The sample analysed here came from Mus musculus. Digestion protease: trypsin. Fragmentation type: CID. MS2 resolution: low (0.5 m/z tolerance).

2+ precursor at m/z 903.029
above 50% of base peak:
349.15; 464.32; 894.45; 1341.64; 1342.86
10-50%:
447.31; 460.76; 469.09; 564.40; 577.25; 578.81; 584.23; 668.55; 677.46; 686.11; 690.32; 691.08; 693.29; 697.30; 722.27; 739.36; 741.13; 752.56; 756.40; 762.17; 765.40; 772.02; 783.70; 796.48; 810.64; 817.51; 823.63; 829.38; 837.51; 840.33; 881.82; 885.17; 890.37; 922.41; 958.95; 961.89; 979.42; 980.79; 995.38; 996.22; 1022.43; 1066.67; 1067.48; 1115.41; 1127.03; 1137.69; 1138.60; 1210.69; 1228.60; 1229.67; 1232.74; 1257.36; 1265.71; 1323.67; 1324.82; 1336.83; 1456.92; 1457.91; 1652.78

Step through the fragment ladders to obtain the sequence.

The neutral mass of the precursor (m/z 903.029, 2+) is 1804.043 Da.

Reading the y ions from the C-terminus, with water plus a proton (19.018) as the start:
y? 349.15: +330.13 = residues not identified by this step
y? 464.32: +115.17 = D
y? 577.25: +112.93 = L/I
y? 690.32: +113.07 = L/I
y? 837.51: +147.19 = F
y? 894.45: +56.94 = G
y? 995.38: +100.93 = T
y? 1066.67: +71.29 = A
y? 1137.69: +71.02 = A
y? 1265.71: +128.02 = K/Q
y? 1336.83: +71.12 = A
What remains between the final y ion and the whole peptide (MH+)? 468.22 = residues not identified by this step

The b-ion series, read from the N-terminus, with a start of 1.007 (one proton):
b? 469.09: +468.08 = residues not identified by this step
b? 739.36: +270.27 = a gap that could be N + R
b? 1115.41: +376.05 = residues not identified by this step
b? 1228.60: +113.19 = L/I
b? 1341.64: +113.04 = L/I
b? 1456.92: +115.28 = D
b? 1652.78: +195.86 = a gap that could be P + V
The gap from the last b ion to the whole peptide (MH+, less water) is 134.26, which corresponds to residues not identified by this step

Putting the steps together: (468.08 Da)A(K/Q)AATGFLLD(195.86 Da)(134.26 Da). This is not a full sequence. L = Leu or Ile.

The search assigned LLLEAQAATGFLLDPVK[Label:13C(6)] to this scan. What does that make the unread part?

468.08 = LLLE (calculated 468.295)
195.86 = PV (calculated 196.121)
134.26 = K[Label:13C(6)] (calculated 134.115)
Peptide mass: 1804.044 Da (calculated).

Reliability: 99%
Annotated peaks: b13 at 1341.64 | y4 at 464.32 | y8 at 894.45 | y3 at 349.15 | b12 at 1228.60 | y11 at 1137.69 | y7 at 837.51 | b7 at 739.36 | y12 at 1265.71 | y9 at 995.38 | y11 isotope at 1138.60 | y5 at 577.25 | y6 at 690.32 | y10 at 1066.67 | y13 at 1336.83 | b11 at 1115.41 | b14 at 1456.92 | y10 isotope at 1067.48 | y9 isotope at 996.22 | b12 isotope at 1229.67 | b4 at 469.09 | b13-18 at 1323.67 | b12-18 at 1210.69 | b7-17 at 722.27 | b16 at 1652.78